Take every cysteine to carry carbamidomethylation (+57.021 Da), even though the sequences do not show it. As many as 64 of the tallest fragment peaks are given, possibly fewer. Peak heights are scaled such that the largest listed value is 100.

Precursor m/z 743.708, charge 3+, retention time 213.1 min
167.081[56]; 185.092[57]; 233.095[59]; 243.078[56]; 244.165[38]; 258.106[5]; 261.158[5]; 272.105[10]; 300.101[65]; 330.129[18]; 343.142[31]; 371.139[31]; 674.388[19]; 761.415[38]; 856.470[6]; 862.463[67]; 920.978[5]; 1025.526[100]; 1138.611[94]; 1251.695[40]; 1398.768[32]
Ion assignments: 244.165 = y2, 674.388 = y7, 761.415 = y8, 862.463 = y9, 1025.526 = y10, 1138.611 = y11, 1251.695 = y12, 1398.768 = y13, 856.470 = y16^2, 243.078 = b2-H2O, 300.101 = b3-H2O, 371.139 = b4-H2O, 233.095 = a2, 258.106 = internal GAE, 261.158 = internal LF, 330.129 = internal AEE
Candidate sequences:
1. EMGAEEALFILYTSGSTGKPK: 0.99
Modifications: none
Chemical formula: C99H157N23O33S
Intensity explained: 81%
Backbone bonds with an ion: 9 of 20
Source protein: Acetyl-coenzyme A synthetase 1 (acsA1, Q88EH6)
Organism: Pseudomonas putida
Neutral mass: 2228.102 Da
Order not shown by the fragments: E1-E5, E6-L8, G15-K19, P20-K21

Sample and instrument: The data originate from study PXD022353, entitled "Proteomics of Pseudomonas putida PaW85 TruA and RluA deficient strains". The biological material was derived from Pseudomonas putida KT2440. Conditions of this sample: strain: PaW85 (KT2440 isogenic); material: whole cells; genotype: truA deletion; medium: M9 glucose + casamino acids; time: mid-log phase. Protein cleavage by trypsin. Instrument of acquisition: LTQ Orbitrap XL.